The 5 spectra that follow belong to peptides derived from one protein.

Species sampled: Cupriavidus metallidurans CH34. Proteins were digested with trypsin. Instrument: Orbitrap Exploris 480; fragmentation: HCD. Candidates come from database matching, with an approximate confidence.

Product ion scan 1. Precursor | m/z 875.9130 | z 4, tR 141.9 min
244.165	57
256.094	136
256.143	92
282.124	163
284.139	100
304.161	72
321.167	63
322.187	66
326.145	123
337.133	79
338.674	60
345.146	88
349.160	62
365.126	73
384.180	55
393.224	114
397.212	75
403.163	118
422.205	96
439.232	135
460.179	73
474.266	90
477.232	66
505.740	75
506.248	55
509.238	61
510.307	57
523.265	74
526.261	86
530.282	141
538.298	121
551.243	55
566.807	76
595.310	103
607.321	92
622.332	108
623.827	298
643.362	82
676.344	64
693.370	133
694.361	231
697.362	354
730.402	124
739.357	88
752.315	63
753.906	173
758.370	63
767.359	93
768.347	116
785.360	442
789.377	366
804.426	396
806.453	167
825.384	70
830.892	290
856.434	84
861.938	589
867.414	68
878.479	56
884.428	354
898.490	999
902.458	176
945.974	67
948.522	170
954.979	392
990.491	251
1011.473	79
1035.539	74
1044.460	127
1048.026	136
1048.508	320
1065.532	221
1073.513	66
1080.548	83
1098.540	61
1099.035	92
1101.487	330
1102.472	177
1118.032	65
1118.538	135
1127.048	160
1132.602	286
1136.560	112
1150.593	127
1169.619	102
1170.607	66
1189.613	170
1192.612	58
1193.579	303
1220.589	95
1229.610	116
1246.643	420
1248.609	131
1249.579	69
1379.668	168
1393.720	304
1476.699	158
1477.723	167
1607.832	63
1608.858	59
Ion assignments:
322.19,y(2)
393.22,y(3)
530.28,y(4)
643.36,y(5)
730.40,y(6)
898.49,y(8)
1035.54,y(9)
1132.60,y(10)
566.81,y(10) 2+
1189.61,y(11)
595.31,y(11) 2+
397.21,y(11) 3+
1246.64,y(12)
623.83,y(12) 2+
1393.72,y(13)
697.36,y(13) 2+
753.91,y(14) 2+
1607.83,y(15)
804.43,y(15) 2+
861.94,y(16) 2+
954.98,y(17) 2+
990.49,y(18) 2+
1048.03,y(19) 2+
1098.54,y(20) 2+
1127.05,y(21) 2+
538.30,b(6)
785.36,b(8)
884.43,b(9)
1044.46,b(10)
1101.49,b(11)
1229.61,y(12)-NH3
945.97,y(17)-H2O 2+
1118.03,y(21)-H2O 2+
1118.54,y(21)-NH3 2+
1220.59,y(23)-NH3 2+
607.32,b(7)-H2O
767.36,b(8)-H2O
768.35,b(8)-NH3
867.41,b(9)-NH3
510.31,a(6)
856.43,a(9)
326.15,internal-PGGN
349.16,internal-GGPH
365.13,internal-C(cam)GF
403.16,internal-WDT
439.23,internal-PGGNL
477.23,internal-DTLF
526.26,internal-PGGNLS
1099.04,y(20) 2+ 13C
Assignment: VPGGNLSC(cam)VC(cam)GFGTDAWDTLFGGPHPASLHAFR, confident

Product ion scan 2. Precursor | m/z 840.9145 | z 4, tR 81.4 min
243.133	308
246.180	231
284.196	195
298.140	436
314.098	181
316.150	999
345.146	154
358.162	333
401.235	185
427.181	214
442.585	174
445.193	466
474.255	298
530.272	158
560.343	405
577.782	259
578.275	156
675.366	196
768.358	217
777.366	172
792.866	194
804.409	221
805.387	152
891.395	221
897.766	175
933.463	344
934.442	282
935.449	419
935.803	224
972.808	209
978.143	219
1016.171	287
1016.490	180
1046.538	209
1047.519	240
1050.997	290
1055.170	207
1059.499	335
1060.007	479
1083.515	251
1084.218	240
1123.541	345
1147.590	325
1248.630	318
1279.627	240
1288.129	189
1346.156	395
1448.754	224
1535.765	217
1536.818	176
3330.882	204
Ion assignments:
246.18,y(2)
560.34,y(5)
675.37,y(6)
804.41,y(7)
933.46,y(8)
1046.54,y(9)
1147.59,y(10)
1248.63,y(11)
1448.75,y(13)
1535.77,y(14)
1059.50,y(19) 2+
1123.54,y(20) 2+
1288.13,y(23) 2+
978.14,y(26) 3+
316.15,b(3)
934.44,b(25) 3+
1051.00,y(19)-NH3 2+
1279.63,y(23)-NH3 2+
298.14,b(3)-H2O
792.87,b(14)-NH3 2+
243.13,internal-IE
358.16,internal-DIE
445.19,internal-SDIE
1060.01,y(19) 2+ 13C
Assignment: LSDIELDESIKPTC(cam)SHSSLTTLEEDGKEVK, confident

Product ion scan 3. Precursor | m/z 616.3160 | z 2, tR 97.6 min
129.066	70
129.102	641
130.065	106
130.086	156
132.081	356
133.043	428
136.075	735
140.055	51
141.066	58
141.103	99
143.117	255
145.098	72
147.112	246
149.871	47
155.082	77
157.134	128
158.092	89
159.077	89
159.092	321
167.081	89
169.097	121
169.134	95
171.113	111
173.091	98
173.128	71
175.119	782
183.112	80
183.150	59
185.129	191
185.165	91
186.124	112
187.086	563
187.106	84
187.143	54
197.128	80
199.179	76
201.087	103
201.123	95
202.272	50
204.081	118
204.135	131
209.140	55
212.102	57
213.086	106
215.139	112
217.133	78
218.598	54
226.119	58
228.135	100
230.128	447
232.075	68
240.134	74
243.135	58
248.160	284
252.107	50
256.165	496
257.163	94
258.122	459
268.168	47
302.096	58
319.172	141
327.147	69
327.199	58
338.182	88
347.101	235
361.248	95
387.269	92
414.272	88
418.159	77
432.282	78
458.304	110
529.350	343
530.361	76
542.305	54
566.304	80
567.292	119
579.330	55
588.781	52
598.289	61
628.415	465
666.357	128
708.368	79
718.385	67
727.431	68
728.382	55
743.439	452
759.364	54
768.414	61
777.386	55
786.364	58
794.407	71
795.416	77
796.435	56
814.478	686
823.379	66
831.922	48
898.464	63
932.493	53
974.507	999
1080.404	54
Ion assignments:
175.12,y(1)
387.27,y(3)
458.30,y(4)
529.35,y(5)
628.42,y(6)
743.44,y(7)
814.48,y(8)
974.51,y(9)
258.12,b(2)
418.16,b(3)
158.09,y(1)-NH3
257.16,y(2)-NH3
230.13,a(2)
256.17,internal-AAL
347.10,internal-C(cam)AD
133.04,immonium C(cam)
159.09,immonium W
Assignment: AWC(cam)ADVAALVR, confident

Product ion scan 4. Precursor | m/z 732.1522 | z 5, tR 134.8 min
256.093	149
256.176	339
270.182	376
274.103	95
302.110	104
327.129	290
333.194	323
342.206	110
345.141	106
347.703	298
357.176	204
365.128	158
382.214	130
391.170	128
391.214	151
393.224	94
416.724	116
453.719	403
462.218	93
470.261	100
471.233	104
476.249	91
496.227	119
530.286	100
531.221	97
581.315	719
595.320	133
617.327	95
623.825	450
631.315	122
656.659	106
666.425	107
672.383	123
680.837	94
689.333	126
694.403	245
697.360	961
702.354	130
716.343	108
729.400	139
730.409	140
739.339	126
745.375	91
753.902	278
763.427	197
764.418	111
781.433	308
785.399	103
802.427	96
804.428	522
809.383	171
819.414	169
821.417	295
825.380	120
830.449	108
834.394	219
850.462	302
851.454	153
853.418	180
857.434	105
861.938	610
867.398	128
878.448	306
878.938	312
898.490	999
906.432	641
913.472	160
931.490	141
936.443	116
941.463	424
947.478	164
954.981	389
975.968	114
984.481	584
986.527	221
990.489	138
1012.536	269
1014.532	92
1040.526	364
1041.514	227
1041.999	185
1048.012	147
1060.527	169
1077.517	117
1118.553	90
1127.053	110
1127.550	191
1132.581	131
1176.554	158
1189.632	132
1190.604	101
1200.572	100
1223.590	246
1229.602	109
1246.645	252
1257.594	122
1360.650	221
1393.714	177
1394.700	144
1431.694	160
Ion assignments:
393.22,y(3)
530.29,y(4)
730.41,y(6)
898.49,y(8)
1189.63,y(11)
595.32,y(11) 2+
1246.65,y(12)
623.83,y(12) 2+
1393.71,y(13)
697.36,y(13) 2+
753.90,y(14) 2+
804.43,y(15) 2+
861.94,y(16) 2+
954.98,y(17) 2+
990.49,y(18) 2+
1048.01,y(19) 2+
1127.05,y(21) 2+
256.18,b(2)
581.32,b(6)
694.40,b(7)
347.70,b(7) 2+
781.43,b(8)
391.21,b(8) 2+
941.46,b(9)
471.23,b(9) 2+
1040.53,b(10)
1200.57,b(11)
1257.59,b(12)
1229.60,y(12)-NH3
853.42,y(16)-NH3 2+
763.43,b(8)-H2O
382.21,b(8)-H2O 2+
913.47,a(9)
1012.54,a(10)
256.09,internal-GTD-H2O
274.10,internal-GTD
345.14,internal-GTDA
365.13,internal-C(cam)GF
1127.55,y(21) 2+ 13C
Assignment: RVPGGNLSC(cam)VC(cam)GFGTDAWDTLFGGPHPASLHAFR, confident

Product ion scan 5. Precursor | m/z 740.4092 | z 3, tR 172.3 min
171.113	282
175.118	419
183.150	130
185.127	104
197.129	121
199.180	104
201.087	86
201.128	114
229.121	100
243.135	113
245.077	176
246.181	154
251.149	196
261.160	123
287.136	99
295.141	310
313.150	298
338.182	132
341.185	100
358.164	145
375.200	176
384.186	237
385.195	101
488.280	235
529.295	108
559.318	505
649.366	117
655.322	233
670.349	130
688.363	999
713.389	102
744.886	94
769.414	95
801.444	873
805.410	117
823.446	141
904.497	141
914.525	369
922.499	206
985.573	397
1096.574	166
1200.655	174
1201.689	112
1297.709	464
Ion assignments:
175.12,y(1)
375.20,y(3)
488.28,y(4)
559.32,y(5)
688.36,y(6)
801.44,y(7)
914.53,y(8)
985.57,y(9)
1200.66,y(11)
1297.71,y(12)
649.37,y(12) 2+
171.11,b(2)
529.30,b(6)
823.45,b(8)
922.50,b(9)
287.14,y(2)-NH3
670.35,y(6)-H2O
805.41,b(8)-H2O
904.50,b(9)-H2O
185.13,internal-AL
197.13,internal-VP
201.09,internal-EA
243.14,internal-LE
261.16,internal-LF
295.14,internal-FF
313.15,internal-PSQ
384.19,internal-PSQA
Assignment: AVTGSLFFVPSQALLEALAER, confident

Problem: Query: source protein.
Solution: Dyp-type peroxidase (Rmet_5572, Q1LBP5).

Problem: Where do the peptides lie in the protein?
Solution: AWCADVAALVR (38-48), RVPGGNLSCVCGFGTDAWDTLFGGPHPASLHAFR (53-86), VPGGNLSCVCGFGTDAWDTLFGGPHPASLHAFR (54-86), LSDIELDESIKPTCSHSSLTTLEEDGKEVK (209-238), AVTGSLFFVPSQALLEALAER (293-313).

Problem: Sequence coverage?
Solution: 96 out of 315 residues (30%).